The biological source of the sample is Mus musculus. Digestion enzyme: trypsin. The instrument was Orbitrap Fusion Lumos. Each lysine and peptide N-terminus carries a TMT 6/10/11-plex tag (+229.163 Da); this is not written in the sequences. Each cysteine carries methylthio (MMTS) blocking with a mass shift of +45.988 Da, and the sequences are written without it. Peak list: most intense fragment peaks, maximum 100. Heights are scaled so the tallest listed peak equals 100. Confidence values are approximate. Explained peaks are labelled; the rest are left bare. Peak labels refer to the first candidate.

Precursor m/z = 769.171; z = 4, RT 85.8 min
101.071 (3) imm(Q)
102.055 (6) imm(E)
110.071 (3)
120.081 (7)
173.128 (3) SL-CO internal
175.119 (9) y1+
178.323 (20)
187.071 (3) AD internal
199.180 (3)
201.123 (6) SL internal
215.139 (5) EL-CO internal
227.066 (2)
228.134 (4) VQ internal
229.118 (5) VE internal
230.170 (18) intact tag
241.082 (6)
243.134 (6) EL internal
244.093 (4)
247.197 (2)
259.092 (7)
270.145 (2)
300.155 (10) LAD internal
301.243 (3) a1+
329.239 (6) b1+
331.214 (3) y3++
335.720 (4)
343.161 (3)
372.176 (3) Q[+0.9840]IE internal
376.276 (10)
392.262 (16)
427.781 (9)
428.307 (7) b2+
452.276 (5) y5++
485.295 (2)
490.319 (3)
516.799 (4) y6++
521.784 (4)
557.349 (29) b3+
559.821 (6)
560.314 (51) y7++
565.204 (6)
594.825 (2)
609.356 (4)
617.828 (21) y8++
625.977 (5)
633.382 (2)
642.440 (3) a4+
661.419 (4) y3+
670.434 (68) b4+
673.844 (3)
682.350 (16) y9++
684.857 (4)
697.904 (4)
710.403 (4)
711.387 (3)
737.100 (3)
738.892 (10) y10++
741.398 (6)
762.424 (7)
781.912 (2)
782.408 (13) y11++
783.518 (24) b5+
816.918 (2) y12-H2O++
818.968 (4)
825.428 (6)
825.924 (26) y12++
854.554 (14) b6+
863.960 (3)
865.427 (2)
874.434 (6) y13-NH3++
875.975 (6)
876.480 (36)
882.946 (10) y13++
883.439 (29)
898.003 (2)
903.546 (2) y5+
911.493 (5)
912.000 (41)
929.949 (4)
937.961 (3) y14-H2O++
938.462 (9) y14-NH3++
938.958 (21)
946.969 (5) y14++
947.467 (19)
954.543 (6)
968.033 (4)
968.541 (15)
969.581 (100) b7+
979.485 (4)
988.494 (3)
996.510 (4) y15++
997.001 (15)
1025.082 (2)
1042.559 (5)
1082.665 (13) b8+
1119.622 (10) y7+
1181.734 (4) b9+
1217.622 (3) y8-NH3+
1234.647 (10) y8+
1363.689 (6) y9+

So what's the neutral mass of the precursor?
From (m/z − 1.00728) × 4 we get 3072.655 Da.

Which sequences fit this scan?
VVELLADIVQNSSLEDSQ[+0.9840]IEKER (confidence 99%)

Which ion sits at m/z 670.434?
The peak at m/z 670.434 is assigned to b4+, which represents the first 4 residues (VVEL), charge 1+.

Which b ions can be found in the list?
b1, b2, b3, b4, b5, b6, b7, b8 and b9.